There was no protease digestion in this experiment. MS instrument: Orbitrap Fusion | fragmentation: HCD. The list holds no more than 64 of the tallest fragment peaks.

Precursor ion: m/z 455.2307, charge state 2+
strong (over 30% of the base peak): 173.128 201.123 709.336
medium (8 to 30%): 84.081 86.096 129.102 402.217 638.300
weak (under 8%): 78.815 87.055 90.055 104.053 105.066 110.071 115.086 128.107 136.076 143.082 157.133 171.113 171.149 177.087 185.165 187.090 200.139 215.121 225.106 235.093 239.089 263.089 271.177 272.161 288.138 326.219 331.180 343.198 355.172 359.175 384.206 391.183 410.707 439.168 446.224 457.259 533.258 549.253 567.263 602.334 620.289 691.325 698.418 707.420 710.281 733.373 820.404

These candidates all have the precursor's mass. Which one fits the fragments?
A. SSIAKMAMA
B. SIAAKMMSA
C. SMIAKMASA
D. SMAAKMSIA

Answer: B
Matches (b and y ions) = 3 for A, 14 for B, 5 for C and 4 for D.

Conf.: very strong
What each peak is:
ion	m/z
Imm-K-NH3	84.081
Imm-L/I	86.096
y1	90.055
Imm-M	104.053
internal AA-CO	115.086
internal AA	143.082
a2	173.128
y2	177.087
internal AK	200.139
b2	201.123
internal MM-CO	235.093
internal MM	263.089
internal AAK	271.177
b3	272.161
internal AKM	331.180
b4	343.198
y7++	355.172
internal KMM	391.183
internal AAKM	402.217
b8++	410.707
y4	439.168
precursor-H2O++	446.224
y5-H2O	549.253
y5	567.263
b6	602.334
y6-H2O	620.289
y6	638.300
y7-H2O	691.325
y7	709.336
b7	733.373
b8	820.404